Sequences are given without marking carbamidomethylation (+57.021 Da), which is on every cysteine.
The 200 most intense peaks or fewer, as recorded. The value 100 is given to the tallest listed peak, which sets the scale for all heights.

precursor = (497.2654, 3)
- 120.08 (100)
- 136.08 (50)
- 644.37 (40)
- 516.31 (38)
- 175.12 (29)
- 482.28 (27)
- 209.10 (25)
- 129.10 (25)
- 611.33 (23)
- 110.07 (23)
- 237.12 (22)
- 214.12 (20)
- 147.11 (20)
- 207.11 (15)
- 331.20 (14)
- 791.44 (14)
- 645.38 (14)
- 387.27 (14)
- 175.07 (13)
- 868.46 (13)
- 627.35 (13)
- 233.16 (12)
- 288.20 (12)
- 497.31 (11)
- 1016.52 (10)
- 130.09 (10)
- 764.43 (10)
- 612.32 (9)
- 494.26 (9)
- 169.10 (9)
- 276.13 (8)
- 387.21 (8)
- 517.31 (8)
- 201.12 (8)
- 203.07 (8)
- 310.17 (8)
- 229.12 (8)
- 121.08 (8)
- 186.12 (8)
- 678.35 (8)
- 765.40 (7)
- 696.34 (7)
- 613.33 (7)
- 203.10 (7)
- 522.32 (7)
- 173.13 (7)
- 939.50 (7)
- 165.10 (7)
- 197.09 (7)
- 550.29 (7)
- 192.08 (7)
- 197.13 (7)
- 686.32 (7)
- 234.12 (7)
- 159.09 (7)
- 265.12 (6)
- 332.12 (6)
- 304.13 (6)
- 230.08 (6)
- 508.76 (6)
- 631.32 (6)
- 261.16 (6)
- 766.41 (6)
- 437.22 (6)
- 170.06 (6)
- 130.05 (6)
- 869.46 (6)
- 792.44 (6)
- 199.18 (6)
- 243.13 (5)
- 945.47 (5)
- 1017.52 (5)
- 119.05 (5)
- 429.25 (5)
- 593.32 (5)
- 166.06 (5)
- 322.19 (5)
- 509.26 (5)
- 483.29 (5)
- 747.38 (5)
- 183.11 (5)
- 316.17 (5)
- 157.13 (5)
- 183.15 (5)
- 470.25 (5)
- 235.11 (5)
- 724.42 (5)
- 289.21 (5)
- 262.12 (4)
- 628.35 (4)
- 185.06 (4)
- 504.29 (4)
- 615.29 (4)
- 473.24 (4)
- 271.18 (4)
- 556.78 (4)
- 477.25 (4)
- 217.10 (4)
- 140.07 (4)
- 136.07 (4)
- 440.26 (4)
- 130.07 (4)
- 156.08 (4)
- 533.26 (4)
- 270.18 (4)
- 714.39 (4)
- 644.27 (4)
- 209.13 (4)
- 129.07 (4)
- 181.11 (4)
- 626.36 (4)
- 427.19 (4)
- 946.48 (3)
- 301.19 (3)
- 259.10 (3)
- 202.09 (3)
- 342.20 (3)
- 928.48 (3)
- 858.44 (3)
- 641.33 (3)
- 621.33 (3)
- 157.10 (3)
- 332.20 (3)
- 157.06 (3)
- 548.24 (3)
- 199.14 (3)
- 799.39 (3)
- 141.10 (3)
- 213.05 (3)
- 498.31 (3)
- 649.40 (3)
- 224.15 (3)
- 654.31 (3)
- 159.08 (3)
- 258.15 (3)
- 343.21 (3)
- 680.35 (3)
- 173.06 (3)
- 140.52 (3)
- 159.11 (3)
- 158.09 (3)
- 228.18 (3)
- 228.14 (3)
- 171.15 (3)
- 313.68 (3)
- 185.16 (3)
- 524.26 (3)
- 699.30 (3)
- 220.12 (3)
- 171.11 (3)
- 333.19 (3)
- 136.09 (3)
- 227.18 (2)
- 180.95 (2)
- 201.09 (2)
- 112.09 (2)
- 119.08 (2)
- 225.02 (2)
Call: VNFLASNIHYPSK, fairly high, 95%
Calculated mass: 1488.7725 Da; Precursor error: +1.2 ppm; From protein: Pantetheinase (VNN1, O95497); Residues: 260-272; Residues whose order the peaks leave open: V1-N2, F3-L4, N7-I8, P11-S12
Marked peaks: 110.07 [immonium H], 120.08 [immonium F], 121.08 [immonium F+i], 129.10 [y1-H2O], 130.09 [y1-NH3], 136.08 [immonium Y], 147.11 [y1], 157.10 [y3-H2O^2], 186.12 [a2], 197.09 [b2-NH3], 214.12 [b2], 316.17 [y5^2], 331.20 [y3], 332.20 [y3+i], 333.19 [a3], 473.24 [y8^2], 494.26 [y4], 508.76 [y9^2], 509.26 [y9^2+i], 631.32 [y5], 858.44 [y7], 945.47 [y8], 946.48 [y8+i], 1016.52 [y9], 1017.52 [y9+i]
Probable second peptide in the scan: AHLDIAGSLEGHLR (3+, m/z 496.94): 175.12 [y1], 209.10 [b2], 288.20 [y2], 322.19 [b3], 437.22 [b4], 482.28 [y4], 550.29 [b5], 611.33 [y5], 621.33 [b6], 678.35 [b7], 868.46 [y8], 939.50 [y9]

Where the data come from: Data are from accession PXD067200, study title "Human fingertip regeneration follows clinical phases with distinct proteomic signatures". The analysed material came from Homo sapiens. Cleaved with trypsin. Instrument of acquisition: Q Exactive HF.